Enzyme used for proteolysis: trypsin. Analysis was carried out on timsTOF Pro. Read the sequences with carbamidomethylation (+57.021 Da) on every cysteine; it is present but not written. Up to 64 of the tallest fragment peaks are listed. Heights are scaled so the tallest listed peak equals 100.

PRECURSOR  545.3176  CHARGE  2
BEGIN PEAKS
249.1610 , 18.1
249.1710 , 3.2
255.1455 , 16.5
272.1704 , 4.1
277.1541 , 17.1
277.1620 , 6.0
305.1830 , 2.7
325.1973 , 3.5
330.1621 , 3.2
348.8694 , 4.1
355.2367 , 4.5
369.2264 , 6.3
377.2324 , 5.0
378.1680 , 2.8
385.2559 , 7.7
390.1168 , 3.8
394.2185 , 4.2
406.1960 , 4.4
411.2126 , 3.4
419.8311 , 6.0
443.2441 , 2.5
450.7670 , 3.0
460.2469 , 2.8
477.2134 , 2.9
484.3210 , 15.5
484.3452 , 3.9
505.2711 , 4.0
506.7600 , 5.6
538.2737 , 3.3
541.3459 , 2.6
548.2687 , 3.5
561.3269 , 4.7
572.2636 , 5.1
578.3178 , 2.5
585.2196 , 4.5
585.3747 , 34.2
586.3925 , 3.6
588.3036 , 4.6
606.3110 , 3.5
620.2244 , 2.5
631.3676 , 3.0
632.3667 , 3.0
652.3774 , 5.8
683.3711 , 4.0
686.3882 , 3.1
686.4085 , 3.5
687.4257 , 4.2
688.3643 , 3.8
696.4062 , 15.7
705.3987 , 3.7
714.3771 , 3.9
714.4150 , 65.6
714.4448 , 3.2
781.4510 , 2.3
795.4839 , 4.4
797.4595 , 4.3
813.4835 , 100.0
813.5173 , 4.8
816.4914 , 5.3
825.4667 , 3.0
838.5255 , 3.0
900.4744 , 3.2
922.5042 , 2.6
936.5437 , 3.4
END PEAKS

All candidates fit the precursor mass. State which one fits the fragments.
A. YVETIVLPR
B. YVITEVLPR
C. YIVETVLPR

C; YIVETVLPR.

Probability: 99%
Peaks accounted for: 249.1610 a2, 255.1455 y2-NH3, 272.1704 y2, 277.1541 b2, 385.2559 y3, 484.3210 y4, 505.2711 b4, 578.3178 a5, 585.3747 y5, 588.3036 b5-H2O, 606.3110 b5, 696.4062 y6-H2O, 714.4150 y6, 795.4839 y7-H2O, 813.4835 y7